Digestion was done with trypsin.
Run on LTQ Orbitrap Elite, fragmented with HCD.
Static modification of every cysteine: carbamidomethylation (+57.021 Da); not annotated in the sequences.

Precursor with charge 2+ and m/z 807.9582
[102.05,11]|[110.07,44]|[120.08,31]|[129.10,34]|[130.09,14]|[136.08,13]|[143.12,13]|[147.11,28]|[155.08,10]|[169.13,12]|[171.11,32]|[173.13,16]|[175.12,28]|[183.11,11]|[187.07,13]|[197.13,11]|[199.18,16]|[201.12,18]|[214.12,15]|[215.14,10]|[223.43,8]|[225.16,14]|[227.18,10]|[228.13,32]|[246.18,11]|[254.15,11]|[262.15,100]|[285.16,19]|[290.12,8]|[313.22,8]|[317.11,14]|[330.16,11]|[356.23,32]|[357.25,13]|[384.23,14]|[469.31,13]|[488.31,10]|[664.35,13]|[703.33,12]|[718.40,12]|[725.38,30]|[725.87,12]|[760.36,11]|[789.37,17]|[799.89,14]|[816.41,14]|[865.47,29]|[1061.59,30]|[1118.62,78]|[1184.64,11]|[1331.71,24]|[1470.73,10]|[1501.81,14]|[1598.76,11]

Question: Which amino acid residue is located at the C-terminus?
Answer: Lysine (K)

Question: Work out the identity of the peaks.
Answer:
  147.11 y1
  246.18 y2
  488.31 y4
  718.40 y6
  865.47 y7
  1061.59 y9
  1118.62 y10
  1331.71 y13
  1501.81 y15
  171.11 b2
  129.10 y1-H2O
  130.09 y1-NH3
  143.12 a2
  214.12 int. GGV
  228.13 int. GLG
  254.15 int. VGP
  285.16 int. GLGG
  703.33 int. PVFTEE
  102.05 imm E
  120.08 imm F

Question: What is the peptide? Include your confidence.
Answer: IGLGGVGPVFTEEIVK
How sure: 99%
Alternatives: -

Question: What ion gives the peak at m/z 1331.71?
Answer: The m/z 1331.71 peak is y13, meaning the last 13 residues (GGVGPVFTEEIVK), charge 1+.